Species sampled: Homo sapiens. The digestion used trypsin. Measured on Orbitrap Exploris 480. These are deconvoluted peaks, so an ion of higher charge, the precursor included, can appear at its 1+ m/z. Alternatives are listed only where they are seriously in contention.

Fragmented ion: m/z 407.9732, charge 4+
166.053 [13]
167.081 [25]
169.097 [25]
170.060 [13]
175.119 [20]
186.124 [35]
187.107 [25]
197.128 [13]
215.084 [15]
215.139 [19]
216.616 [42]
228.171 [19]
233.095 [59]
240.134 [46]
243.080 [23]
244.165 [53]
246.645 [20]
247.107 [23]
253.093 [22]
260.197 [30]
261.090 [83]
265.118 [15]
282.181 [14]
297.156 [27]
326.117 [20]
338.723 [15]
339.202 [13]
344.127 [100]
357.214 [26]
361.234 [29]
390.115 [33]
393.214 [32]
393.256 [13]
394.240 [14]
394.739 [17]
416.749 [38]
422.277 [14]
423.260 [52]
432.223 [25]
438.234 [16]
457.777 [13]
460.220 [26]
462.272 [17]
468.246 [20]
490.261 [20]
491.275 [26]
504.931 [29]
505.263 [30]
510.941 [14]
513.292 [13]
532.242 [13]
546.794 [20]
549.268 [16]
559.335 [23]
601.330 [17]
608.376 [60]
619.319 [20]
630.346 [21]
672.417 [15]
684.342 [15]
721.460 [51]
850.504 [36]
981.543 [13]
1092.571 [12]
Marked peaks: {"260.197": "y2 +LK", "423.260": "y3 +Y", "608.376": "y4 +K(cam)", "721.460": "y5 +L", "361.234": "y5 2+", "850.504": "y6 +E", "981.543": "y7 +M", "491.275": "y7 2+", "228.171": "b2 +VK", "357.214": "b3 +E", "416.749": "y6-H2O 2+", "1092.571": "y8-NH3", "546.794": "y8-NH3 2+", "339.202": "b3-H2O", "462.272": "int. LK(cam)Y", "549.268": "int. KEYQ"}
Likeliest peptide: VKEYQMELK(cam)YLK
How sure: 80%
Lower-ranked matches: VKEYQMELKYLK(cam) (5%)
The doubt is over which residue is modified.
Protein: DNA repair protein RAD50 (RAD50, Q92878); Position in protein: 203-214; Protein's organism: Homo sapiens